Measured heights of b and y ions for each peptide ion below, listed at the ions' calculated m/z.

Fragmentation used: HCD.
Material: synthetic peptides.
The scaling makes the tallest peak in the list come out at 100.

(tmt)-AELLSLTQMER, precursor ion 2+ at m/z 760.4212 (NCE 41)
- 175.12 (100) y1
- 301.21 (43) b1
- 304.16 (12) y2
- 430.25 (98) b2
- 435.20 (11) y3
- 543.33 (79) b3
- 563.26 (8) y4
- 656.42 (69) b4
- 664.31 (10) y5
- 743.45 (68) b5
- 777.39 (9) y6
- 856.53 (16) b6
- 864.42 (20) y7
- 957.58 (12) b7
- 977.51 (13) y8
- 1085.64 (4) b8
- 1090.59 (16) y9
- 1219.64 (11) y10
- 1345.72 (14) b10

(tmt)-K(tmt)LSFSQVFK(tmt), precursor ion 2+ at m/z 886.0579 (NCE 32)
- 376.28 (100) y1
- 523.34 (76) y2
- 575.36 (23) b6 2+
- 587.43 (76) b1
- 622.41 (26) y3
- 624.89 (23) b7 2+
- 698.42 (12) b8 2+
- 700.51 (31) b2
- 750.47 (16) y4
- 787.54 (14) b3
- 837.50 (23) y5
- 934.61 (20) b4
- 984.57 (17) y6
- 1021.64 (15) b5
- 1071.60 (34) y7
- 1149.70 (29) b6
- 1184.69 (31) y8
- 1248.77 (36) b7
- 1395.84 (23) b8

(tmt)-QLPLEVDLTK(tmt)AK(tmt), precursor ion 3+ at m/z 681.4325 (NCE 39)
- 358.23 (100) b1
- 376.28 (17) y1
- 402.79 (3) y3 2+
- 447.31 (18) y2
- 471.31 (50) b2
- 509.85 (22) y5 2+
- 567.37 (3) y6 2+
- 568.37 (3) b3
- 616.90 (7) y7 2+
- 681.42 (31) y8 2+
- 737.97 (3) y9 2+
- 786.49 (20) y10 2+
- 798.49 (1) b10 2+
- 804.57 (7) y3
- 810.49 (13) b5
- 843.03 (4) y11 2+
- 905.62 (7) y4
- 909.56 (2) b6
- 1018.70 (6) y5
- 1024.59 (11) b7
- 1133.73 (8) y6
- 1137.67 (2) b8
- 1232.80 (5) y7
- 1238.72 (2) b9
- 1361.84 (3) y8
- 1474.92 (2) y9
- 1571.98 (4) y10

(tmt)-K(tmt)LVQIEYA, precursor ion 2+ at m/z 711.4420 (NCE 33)
- 253.12 (7) y2
- 464.32 (41) b4 2+
- 520.87 (29) b5 2+
- 585.39 (100) b6 2+
- 587.43 (3) b1
- 666.92 (29) b7 2+
- 700.51 (3) b2
- 799.58 (5) b3
- 927.64 (7) b4
- 1040.72 (4) b5
- 1169.77 (4) b6

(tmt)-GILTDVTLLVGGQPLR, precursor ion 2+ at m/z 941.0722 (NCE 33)
- 175.12 (29) y1
- 287.19 (32) b1
- 385.26 (22) y3
- 400.28 (66) b2
- 513.36 (39) b3
- 614.41 (17) b4
- 627.36 (27) y6
- 726.43 (10) y7
- 729.43 (100) b5
- 828.50 (22) b6
- 839.51 (20) y8
- 929.55 (29) b7
- 952.59 (17) y9
- 1042.63 (29) b8
- 1053.64 (32) y10
- 1152.71 (56) y11
- 1155.72 (20) b9
- 1254.79 (15) b10
- 1267.74 (15) y12
- 1368.78 (37) y13
- 1481.87 (27) y14

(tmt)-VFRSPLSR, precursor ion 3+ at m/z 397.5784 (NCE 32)
- 175.12 (100) y1
- 236.65 (24) y4 2+
- 262.15 (28) y2
- 316.71 (74) b3 2+
- 329.24 (43) b1
- 360.22 (28) b4 2+
- 375.24 (37) y3
- 408.75 (9) b5 2+
- 431.75 (16) y7 2+
- 465.29 (11) b6 2+
- 472.29 (98) y4
- 476.31 (30) b2
- 508.81 (26) b7 2+
- 559.32 (62) y5

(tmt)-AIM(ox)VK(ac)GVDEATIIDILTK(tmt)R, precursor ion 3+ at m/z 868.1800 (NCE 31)
- 175.12 (20) y1
- 301.21 (25) b1
- 414.29 (24) b2
- 415.75 (9) b5 2+
- 430.30 (100) y5 2+
- 444.26 (12) b6 2+
- 487.81 (5) y6 2+
- 493.80 (11) b7 2+
- 544.36 (10) y7 2+
- 551.31 (4) b8 2+
- 561.33 (12) b3
- 600.90 (7) y8 2+
- 615.83 (3) b9 2+
- 633.42 (5) y3
- 651.42 (4) y9 2+
- 660.40 (12) b4
- 686.94 (13) y10 2+
- 701.88 (3) b11 2+
- 746.51 (8) y4
- 751.46 (32) y11 2+
- 808.97 (13) y12 2+
- 830.50 (22) b5
- 858.51 (9) y13 2+
- 859.59 (15) y5
- 887.02 (33) y14 2+
- 887.52 (28) b6
- 972.07 (26) y15 2+
- 974.62 (20) y6
- 986.59 (14) b7
- 1021.61 (15) y16 2+
- 1087.70 (23) y7
- 1095.12 (7) y17 2+
- 1101.62 (9) b8
- 1151.67 (7) y18 2+
- 1200.79 (5) y8
- 1214.71 (8) b18 2+
- 1301.84 (4) y9
- 1743.94 (4) b14